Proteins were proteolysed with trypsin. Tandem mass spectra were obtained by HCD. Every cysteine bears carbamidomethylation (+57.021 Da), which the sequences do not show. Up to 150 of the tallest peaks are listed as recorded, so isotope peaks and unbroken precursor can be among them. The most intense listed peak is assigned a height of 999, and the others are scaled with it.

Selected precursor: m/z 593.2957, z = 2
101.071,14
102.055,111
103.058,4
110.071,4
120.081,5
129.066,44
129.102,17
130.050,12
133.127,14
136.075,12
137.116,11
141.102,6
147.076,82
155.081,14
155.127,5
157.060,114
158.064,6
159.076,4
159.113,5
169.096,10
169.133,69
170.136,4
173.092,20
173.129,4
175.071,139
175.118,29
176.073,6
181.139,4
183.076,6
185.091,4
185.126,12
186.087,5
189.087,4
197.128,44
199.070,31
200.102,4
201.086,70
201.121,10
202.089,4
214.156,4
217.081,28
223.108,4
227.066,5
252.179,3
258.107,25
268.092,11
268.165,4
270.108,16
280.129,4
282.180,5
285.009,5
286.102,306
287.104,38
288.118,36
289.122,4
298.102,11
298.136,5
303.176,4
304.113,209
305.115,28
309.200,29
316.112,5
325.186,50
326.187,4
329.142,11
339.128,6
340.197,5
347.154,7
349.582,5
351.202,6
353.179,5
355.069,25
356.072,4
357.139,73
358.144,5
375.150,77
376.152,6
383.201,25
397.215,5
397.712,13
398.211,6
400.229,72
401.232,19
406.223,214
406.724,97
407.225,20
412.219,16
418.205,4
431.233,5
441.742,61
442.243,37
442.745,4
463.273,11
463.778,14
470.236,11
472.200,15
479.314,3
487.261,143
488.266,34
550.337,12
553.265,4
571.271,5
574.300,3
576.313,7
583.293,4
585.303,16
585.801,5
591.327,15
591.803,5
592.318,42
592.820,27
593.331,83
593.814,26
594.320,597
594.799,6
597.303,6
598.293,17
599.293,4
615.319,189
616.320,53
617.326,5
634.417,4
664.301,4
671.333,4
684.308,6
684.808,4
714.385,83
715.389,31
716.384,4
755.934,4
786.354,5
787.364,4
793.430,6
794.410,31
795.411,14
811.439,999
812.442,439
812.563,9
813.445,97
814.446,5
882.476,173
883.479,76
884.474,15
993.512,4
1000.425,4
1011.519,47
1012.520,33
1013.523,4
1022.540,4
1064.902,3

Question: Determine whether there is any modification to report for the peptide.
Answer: No, none to report.

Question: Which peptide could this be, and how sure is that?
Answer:
1) SSEAPVQSPQR [secure, 99%]

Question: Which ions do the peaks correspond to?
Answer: immonium Q at 101.071, immonium E at 102.055, immonium E isotope at 103.058, internal-AP-CO at 141.102, a2 at 147.076, b2-H2O at 157.060, b2-H2O isotope at 158.064, internal-AP at 169.096, internal-PV-CO at 169.133, internal-PV-CO isotope at 170.136, internal-EA-CO at 173.092, b2 at 175.071, y1 at 175.118, b2 isotope at 176.073, internal-EA-H2O at 183.076, internal-SP at 185.091, internal-SE-CO at 189.087, internal-PV at 197.128, internal-SE-H2O at 199.070, internal-EA at 201.086, internal-EA isotope at 202.089, internal-SE at 217.081, internal-APV at 268.165, internal-SEA-H2O at 270.108, internal-EAP-H2O at 280.129, b3-H2O at 286.102, b3-H2O isotope at 287.104, internal-SEA at 288.118, internal-SEA isotope at 289.122, internal-EAP at 298.136, y2 at 303.176, b3 at 304.113, b3 isotope at 305.115, internal-PVQ at 325.186, internal-PVQ isotope at 326.187, a4 at 347.154, b4-H2O at 357.139, b4-H2O isotope at 358.144, b4 at 375.150, b4 isotope at 376.152, y3-NH3 at 383.201, y7-H2O++ at 397.215, y7-NH3++ at 397.712, y7-NH3++ isotope at 398.211, y3 at 400.229, y3 isotope at 401.232, y7++ at 406.223, y7++ isotope at 406.724, y7++ 2nd isotope at 407.225, internal-PVQS at 412.219, y8++ at 441.742, y8++ isotope at 442.243, y8++ 2nd isotope at 442.745, y4-NH3 at 470.236, b5 at 472.200, y4 at 487.261, y4 isotope at 488.266, b6-H2O at 553.265, b6 at 571.271, y5-H2O at 597.303, y5-NH3 at 598.293, y5-NH3 isotope at 599.293, y5 at 615.319, y5 isotope at 616.320, y5 2nd isotope at 617.326, y6 at 714.385, y6 isotope at 715.389, b8 at 786.354, b8 isotope at 787.364, y7-H2O at 793.430, y7-NH3 at 794.410, y7-NH3 isotope at 795.411, y7 at 811.439, y7 isotope at 812.442, y7 2nd isotope at 813.445, y7 3rd isotope at 814.446, y8 at 882.476, y8 isotope at 883.479, y9-H2O at 993.512, y9 at 1011.519, y9 isotope at 1012.520, y9 2nd isotope at 1013.523

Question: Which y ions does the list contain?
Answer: y1, y2, y3, y4, y5, y6, y7, y8 and y9.